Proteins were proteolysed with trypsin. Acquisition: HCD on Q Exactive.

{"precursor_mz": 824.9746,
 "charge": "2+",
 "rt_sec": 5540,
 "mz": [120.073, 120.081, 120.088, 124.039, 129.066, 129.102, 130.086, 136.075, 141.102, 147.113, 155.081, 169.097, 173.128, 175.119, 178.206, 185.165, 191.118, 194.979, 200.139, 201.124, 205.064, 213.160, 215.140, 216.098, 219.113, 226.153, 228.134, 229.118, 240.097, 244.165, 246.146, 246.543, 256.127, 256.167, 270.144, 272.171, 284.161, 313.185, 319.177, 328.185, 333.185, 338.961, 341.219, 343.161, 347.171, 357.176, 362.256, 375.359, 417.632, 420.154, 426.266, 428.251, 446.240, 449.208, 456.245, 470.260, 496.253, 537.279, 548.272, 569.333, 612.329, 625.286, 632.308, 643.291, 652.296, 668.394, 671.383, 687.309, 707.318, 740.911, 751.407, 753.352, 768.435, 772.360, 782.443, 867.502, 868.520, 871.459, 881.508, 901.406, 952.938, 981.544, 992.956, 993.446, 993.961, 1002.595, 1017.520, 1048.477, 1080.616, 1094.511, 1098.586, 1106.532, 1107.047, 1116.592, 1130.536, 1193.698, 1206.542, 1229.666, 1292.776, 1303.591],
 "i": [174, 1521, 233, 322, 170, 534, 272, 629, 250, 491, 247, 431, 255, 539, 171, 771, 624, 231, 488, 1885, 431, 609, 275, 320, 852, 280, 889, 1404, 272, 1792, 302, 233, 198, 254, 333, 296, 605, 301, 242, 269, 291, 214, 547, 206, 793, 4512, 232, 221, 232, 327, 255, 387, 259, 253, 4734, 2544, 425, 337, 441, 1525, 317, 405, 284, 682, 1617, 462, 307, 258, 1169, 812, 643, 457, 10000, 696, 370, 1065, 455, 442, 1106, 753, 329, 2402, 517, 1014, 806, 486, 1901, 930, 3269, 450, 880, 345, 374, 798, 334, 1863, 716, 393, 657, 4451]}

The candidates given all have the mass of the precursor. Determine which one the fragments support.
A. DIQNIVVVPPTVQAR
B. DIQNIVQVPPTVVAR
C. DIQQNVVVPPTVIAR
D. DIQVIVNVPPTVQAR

Chosen: D (DIQVIVNVPPTVQAR).

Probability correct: 99%
Assigned peaks: 175.12 (y1), 185.17 (int(VI-CO)), 200.14 (int(QV-CO)), 201.12 (a2), 213.16 (int(VI)), 228.13 (int(QV)), 229.12 (b2), 313.19 (int(VNV)), 341.22 (int(IQV)), 357.18 (b3), 428.25 (a4), 456.25 (b4), 569.33 (b5), 668.39 (b6), 671.38 (y6), 751.41 (y7-NH3), 768.44 (y7), 782.44 (b7), 867.50 (y8), 881.51 (b8), 981.54 (y9), 1080.62 (y10), 1193.70 (y11), 1292.78 (y12)
Apparently also in the isolation window: FAQPGTFEFEYASR, 2+, precursor 825.38. Ions: 219.11 (b2), 347.17 (b3), 496.25 (y4), 772.36 (y6), 901.41 (y7), 1048.48 (y8), 1206.54 (y10), 1303.59 (y11)